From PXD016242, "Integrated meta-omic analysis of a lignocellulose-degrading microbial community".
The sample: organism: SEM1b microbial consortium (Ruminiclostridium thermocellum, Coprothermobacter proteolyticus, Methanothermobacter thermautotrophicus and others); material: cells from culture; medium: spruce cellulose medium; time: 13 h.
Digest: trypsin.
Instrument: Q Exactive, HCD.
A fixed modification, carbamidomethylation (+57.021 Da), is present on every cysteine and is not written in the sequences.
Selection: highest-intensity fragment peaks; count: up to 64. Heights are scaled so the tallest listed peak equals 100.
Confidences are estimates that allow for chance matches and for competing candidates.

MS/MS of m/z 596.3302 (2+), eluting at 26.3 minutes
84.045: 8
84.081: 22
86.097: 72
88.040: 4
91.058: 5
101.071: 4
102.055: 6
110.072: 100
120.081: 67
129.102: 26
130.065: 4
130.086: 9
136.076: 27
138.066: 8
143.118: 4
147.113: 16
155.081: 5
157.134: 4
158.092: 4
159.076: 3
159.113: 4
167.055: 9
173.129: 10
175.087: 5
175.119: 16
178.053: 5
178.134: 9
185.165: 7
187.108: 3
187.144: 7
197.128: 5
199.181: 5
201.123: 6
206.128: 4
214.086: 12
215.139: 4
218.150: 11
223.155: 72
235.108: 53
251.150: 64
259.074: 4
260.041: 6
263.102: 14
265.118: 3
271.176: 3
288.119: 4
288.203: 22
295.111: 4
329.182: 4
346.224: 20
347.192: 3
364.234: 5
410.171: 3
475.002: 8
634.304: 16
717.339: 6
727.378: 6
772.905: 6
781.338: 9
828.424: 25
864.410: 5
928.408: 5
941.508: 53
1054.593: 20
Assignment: HLITYFEIR
Chance of being right: 99%
Modifications: none | Formula: C57H86N14O14 | Calculated monoisotopic mass: 1190.6448 Da | Mass error: +0.9 ppm | Intensity explained: 63% | Protein match: Uncharacterized protein (HA285_01570, A0A7J4MUE0) | Measured neutral mass: 1190.646 Da | Residues the ladder does not order: Y5-E7
Peak labels: 175.119 y1 +R, 288.203 y2 +I, 727.378 y5 +YFE, 828.424 y6 +T, 941.508 y7 +I, 1054.593 y8 +L, 251.150 b2 +HL, 364.234 b3 +I, 158.092 y1-NH3, 271.176 y2-NH3, 346.224 b3-H2O, 223.155 a2, 187.144 internal-IT-CO, 197.128 internal-IT-H2O, 215.139 internal-IT, 265.118 internal-TY, 84.045 imm(E-H2O), 86.097 imm(L/I), 102.055 imm(E), 110.072 imm(H), 120.081 imm(F), 136.076 imm(Y)
Another precursor seems to contribute: DFFM[Oxidation]SAEEAK (2+), giving 147.113 y1, 218.150 y2, 263.102 b2, 347.192 y3, 410.171 b3, 634.304 y6, 781.338 y7, 928.408 y8